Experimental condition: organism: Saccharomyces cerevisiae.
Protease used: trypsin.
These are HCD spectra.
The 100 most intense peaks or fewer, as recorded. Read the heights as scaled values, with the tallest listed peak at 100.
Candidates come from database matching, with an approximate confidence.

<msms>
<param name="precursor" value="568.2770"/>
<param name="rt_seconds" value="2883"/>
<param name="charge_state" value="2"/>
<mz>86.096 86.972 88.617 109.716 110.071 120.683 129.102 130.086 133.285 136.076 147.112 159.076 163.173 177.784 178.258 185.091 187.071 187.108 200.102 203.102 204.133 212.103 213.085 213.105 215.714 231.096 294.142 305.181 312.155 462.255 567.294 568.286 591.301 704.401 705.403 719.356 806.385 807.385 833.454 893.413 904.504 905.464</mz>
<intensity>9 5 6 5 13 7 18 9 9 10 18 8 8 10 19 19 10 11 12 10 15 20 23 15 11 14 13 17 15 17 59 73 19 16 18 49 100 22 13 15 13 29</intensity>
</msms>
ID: ETVSGAETVN[+0.9840]K (prob. 95%)
Intensity explained: 44%; Order taken from the database: E1-T2, G5-A6, T8-N10
Fragment assignments: 129.102 -> y1-H2O | 130.086 -> y1-NH3 | 147.112 -> y1 | 187.108 -> internal VS | 203.102 -> a2 | 213.085 -> b2-H2O | 231.096 -> b2 | 312.155 -> b3-H2O | 462.255 -> y4 | 591.301 -> y5 | 719.356 -> y7 | 806.385 -> y8 | 807.385 -> y8 isotope | 905.464 -> y9